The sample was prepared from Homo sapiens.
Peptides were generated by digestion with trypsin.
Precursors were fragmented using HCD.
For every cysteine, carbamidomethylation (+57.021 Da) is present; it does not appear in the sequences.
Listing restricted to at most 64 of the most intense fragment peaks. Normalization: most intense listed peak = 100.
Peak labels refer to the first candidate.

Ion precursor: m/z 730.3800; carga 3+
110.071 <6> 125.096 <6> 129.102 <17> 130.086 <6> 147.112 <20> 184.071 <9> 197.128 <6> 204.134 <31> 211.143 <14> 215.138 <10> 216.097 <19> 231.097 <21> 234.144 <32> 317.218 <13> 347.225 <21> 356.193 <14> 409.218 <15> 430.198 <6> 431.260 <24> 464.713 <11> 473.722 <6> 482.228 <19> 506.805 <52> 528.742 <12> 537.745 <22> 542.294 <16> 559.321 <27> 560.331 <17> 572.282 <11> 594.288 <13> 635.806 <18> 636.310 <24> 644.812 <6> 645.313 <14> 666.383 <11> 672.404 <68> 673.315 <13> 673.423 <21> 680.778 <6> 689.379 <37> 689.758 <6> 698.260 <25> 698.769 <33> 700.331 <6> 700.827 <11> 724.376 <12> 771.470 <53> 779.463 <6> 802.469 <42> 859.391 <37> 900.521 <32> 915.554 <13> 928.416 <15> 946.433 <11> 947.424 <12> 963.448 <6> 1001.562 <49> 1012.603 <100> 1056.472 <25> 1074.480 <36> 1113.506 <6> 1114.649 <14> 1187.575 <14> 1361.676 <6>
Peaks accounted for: {"y1 +K": 147.11, "y2 +G": 204.13, "y3 +L": 317.22, "y4 +N": 431.26, "y5 +Q": 559.32, "y6 +L": 672.40, "y7 +V": 771.47, "y8 +E": 900.52, "y9 +T": 1001.56, "y10 +L": 1114.65, "b4": 409.22, "b5 +Y": 572.28, "b8 +TGE": 859.39, "b8^2": 430.20, "b9 +S": 946.43, "b9^2": 473.72, "b10 +Q": 1074.48, "b10^2": 537.75, "b11 +L": 1187.58, "b11^2": 594.29, "b12^2 +T": 644.81, "y1-H2O": 129.10, "y1-NH3": 130.09, "y5-NH3": 542.29, "b9-H2O": 928.42, "b9-H2O^2": 464.71, "b10-H2O": 1056.47, "b10-H2O^2": 528.74, "b12-H2O^2": 635.81, "b13-H2O^2": 700.33, "b13-NH3^2": 700.83, "p-NH3^3": 724.38, "LT-H2O internal": 197.13, "LT internal": 215.14, "SQ internal": 216.10, "TE internal": 231.10, "LQN internal": 356.19, "imm H": 110.07, "b12-H2O^2+i": 636.31, "b12^2+i": 645.31}
Rank 1: ASLHYTGESQLTEVLQNLGK via the M+1 peak
Confidence in the match: 90%
Alternatives: none in contention
Mods: none | Formula: C95H154N26O33 | Species: Homo sapiens | Precursor neutral mass: 2188.118 Da (M+1 peak) | Order taken from the database: A1-H4, T6-E8